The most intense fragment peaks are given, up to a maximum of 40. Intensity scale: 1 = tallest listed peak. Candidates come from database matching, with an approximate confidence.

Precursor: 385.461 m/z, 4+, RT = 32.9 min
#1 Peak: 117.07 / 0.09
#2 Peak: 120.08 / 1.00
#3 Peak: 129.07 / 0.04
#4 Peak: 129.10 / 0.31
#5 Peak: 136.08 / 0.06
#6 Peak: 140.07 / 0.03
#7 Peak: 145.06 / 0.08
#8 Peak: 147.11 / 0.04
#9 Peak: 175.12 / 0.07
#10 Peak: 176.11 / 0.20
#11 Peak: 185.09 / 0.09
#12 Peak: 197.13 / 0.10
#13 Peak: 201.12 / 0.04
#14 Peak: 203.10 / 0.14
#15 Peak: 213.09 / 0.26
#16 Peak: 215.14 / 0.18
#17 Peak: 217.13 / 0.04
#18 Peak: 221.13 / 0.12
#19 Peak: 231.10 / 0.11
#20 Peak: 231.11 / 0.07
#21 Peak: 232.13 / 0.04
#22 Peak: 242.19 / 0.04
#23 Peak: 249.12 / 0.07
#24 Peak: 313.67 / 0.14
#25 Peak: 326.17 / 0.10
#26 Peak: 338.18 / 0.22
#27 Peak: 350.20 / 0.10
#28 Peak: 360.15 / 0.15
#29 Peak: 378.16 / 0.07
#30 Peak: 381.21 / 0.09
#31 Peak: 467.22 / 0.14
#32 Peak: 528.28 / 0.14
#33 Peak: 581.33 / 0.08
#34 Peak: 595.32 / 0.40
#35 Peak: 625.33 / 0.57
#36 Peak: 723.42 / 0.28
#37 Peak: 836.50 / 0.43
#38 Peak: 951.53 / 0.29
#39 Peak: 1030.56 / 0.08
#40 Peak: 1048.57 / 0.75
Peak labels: 175.12 (y1 +R) | 338.18 (y2 +Y) | 467.22 (y3 +E) | 595.32 (y4 +K) | 723.42 (y5 +K) | 836.50 (y6 +L) | 951.53 (y7 +D) | 1048.57 (y8 +P) | 350.20 (y8^3+) | 581.33 (y9^2+ +I) | 249.12 (b2 +FT) | 378.16 (b3 +E) | 1030.56 (y8-H2O) | 231.11 (b2-H2O) | 360.15 (b3-H2O) | 221.13 (a2) | 185.09 (int PD-CO) | 203.10 (int TE-CO) | 213.09 (int PD) | 231.10 (int TE) | 242.19 (int LK) | 326.17 (int IPD) | 120.08 (F immonium) | 136.08 (Y immonium)
What it could be:
1) FTEIPDLKKEYR, almost certain, 99%
Modified residues: none; Chemical formula: C71H111N17O21; Intensity explained: 71%; Bonds covered: 10 of 11; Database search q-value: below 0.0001; Precursor neutral mass: 1537.815 Da; Residues whose order the peaks leave open: F1-T2

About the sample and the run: The sample comes from Sordaria macrospora. Sample conditions: strain: R19027 (wild type); genotype: wild type; genome: PRJNA391581; material: mycelium; time: 7 days; medium: BMM liquid medium; method: trypsin digestion, pH 8. Enzyme: trypsin.